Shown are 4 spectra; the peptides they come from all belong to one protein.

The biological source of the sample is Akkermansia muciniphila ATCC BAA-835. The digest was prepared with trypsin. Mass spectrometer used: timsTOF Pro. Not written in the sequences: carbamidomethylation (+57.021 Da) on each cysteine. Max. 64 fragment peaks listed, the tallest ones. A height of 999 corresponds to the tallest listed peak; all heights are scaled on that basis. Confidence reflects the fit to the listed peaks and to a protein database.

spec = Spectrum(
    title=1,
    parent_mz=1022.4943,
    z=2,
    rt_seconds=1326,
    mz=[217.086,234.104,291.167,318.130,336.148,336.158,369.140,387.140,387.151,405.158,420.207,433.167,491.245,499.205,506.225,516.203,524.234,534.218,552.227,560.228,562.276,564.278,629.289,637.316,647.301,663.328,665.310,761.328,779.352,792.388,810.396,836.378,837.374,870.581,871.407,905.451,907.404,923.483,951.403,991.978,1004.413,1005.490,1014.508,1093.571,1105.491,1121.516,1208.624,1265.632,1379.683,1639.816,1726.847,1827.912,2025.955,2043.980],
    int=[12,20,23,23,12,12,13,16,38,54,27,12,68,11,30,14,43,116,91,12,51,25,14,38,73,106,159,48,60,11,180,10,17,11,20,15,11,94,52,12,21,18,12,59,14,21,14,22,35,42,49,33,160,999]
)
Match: TDTSFLNGDAVIFTAAEGSK (99%)
Ions assigned: [(291.167, "y3 +GSK"), (420.207, "y4 +E"), (491.245, "y5 +A"), (562.276, "y6 +A"), (663.328, "y7 +T"), (810.396, "y8 +F"), (923.483, "y9 +I"), (1093.571, "y11 +AV"), (1208.624, "y12 +D"), (1265.632, "y13 +G"), (1379.683, "y14 +N"), (1639.816, "y16 +FL"), (1726.847, "y17 +S"), (1827.912, "y18 +T"), (217.086, "b2 +TD"), (318.130, "b3 +T"), (405.158, "b4 +S"), (552.227, "b5 +F"), (665.310, "b6 +L"), (779.352, "b7 +N"), (836.378, "b8 +G"), (951.403, "b9 +D"), (1121.516, "b11 +AV"), (792.388, "y8-H2O"), (905.451, "y18-H2O++"), (387.151, "b4-H2O"), (534.218, "b5-H2O"), (647.301, "b6-H2O"), (1004.413, "b10-H2O"), (524.234, "a5"), (637.316, "a6"), (2043.980, "precursor")]

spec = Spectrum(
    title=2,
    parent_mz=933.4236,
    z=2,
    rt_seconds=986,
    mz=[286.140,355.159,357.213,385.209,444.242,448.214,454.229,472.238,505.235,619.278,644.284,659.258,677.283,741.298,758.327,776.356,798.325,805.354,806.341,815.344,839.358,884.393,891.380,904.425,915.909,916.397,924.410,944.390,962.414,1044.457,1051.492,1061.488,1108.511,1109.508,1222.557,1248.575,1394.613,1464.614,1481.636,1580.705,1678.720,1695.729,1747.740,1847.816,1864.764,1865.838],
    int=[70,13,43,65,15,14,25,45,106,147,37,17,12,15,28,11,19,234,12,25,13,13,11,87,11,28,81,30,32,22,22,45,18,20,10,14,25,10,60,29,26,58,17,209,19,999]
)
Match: VADVSGDNGFVWNGGTDR (99%)
Ions assigned: [(448.214, "y4"), (505.235, "y5 +G"), (619.278, "y6 +N"), (805.354, "y7 +W"), (904.425, "y8 +V"), (1051.492, "y9 +F"), (1108.511, "y10 +G"), (1222.557, "y11 +N"), (1394.613, "y13 +GD"), (1481.636, "y14 +S"), (1580.705, "y15 +V"), (1695.729, "y16 +D"), (286.140, "b3 +VAD"), (385.209, "b4 +V"), (472.238, "b5 +S"), (644.284, "b7 +GD"), (758.327, "b8 +N"), (815.344, "b9 +G"), (962.414, "b10 +F"), (1061.488, "b11 +V"), (1464.614, "y14-NH3"), (1678.720, "y16-NH3"), (839.358, "y16-H2O++"), (454.229, "b5-H2O"), (741.298, "b8-NH3"), (798.325, "b9-NH3"), (1044.457, "b11-NH3"), (357.213, "a4"), (444.242, "a5"), (924.410, "precursor-H2O++"), (1865.838, "precursor"), (1109.508, "y10 M+1")]

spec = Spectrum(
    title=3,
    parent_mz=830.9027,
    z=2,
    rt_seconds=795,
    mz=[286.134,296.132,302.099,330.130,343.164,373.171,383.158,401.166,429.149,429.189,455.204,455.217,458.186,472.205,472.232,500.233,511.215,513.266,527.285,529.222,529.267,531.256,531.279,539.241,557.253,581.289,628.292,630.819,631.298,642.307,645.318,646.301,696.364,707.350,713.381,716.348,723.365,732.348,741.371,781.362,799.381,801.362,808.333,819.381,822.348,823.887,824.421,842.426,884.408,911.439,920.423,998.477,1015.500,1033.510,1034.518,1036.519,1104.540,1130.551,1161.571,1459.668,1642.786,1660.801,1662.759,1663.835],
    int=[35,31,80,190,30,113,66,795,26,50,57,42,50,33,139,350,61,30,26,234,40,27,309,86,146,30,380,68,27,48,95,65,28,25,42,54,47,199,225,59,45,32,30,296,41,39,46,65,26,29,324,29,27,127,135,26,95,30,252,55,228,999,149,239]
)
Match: VDDAVGALTSSNPSEAK (99%)
Ions assigned: [(531.279, "y5"), (645.318, "y6 +N"), (732.348, "y7 +S"), (819.381, "y8 +S"), (920.423, "y9 +T"), (1033.510, "y10 +L"), (1104.540, "y11 +A"), (1161.571, "y12 +G"), (581.289, "y12++"), (630.819, "y13++ +V"), (781.362, "y16++ +DDA"), (330.130, "b3 +VDD"), (401.166, "b4 +A"), (500.233, "b5 +V"), (557.253, "b6 +G"), (628.292, "b7 +A"), (741.371, "b8 +L"), (842.426, "b9 +T"), (1130.551, "b12 +SSN"), (513.266, "y5-H2O"), (801.362, "y8-H2O"), (1015.500, "y10-H2O"), (383.158, "b4-H2O"), (539.241, "b6-H2O"), (723.365, "b8-H2O"), (824.421, "b9-H2O"), (911.439, "b10-H2O"), (998.477, "b11-H2O"), (373.171, "a4"), (713.381, "a8"), (1660.801, "precursor"), (302.099, "int DDA"), (1034.518, "y10 M+1")]

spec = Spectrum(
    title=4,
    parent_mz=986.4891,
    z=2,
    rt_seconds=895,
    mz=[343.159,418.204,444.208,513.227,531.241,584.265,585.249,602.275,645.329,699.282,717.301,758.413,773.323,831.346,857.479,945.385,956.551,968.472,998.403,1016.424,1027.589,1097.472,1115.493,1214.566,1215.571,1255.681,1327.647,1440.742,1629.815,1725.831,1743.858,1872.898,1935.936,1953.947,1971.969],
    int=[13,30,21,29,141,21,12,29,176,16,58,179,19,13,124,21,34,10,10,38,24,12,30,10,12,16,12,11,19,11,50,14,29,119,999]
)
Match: VENTSADGGNAVVILNNER (99%)
Ions assigned: [(418.204, "y3 +NER"), (645.329, "y5 +LN"), (758.413, "y6 +I"), (857.479, "y7 +V"), (956.551, "y8 +V"), (1027.589, "y9 +A"), (1255.681, "y12 +GGN"), (1629.815, "y16"), (1743.858, "y17 +N"), (1872.898, "y18 +E"), (343.159, "b3 +VEN"), (444.208, "b4 +T"), (531.241, "b5 +S"), (602.275, "b6 +A"), (717.301, "b7 +D"), (831.346, "b9 +GG"), (945.385, "b10 +N"), (1016.424, "b11 +A"), (1115.493, "b12 +V"), (1214.566, "b13 +V"), (1327.647, "b14 +I"), (1440.742, "b15 +L"), (1725.831, "y17-H2O"), (513.227, "b5-H2O"), (584.265, "b6-H2O"), (585.249, "b6-NH3"), (1097.472, "b12-H2O"), (1971.969, "precursor"), (1215.571, "b13 M+1")]

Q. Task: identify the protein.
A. Outer membrane autotransporter barrel domain protein (Amuc_1283, B2URM3).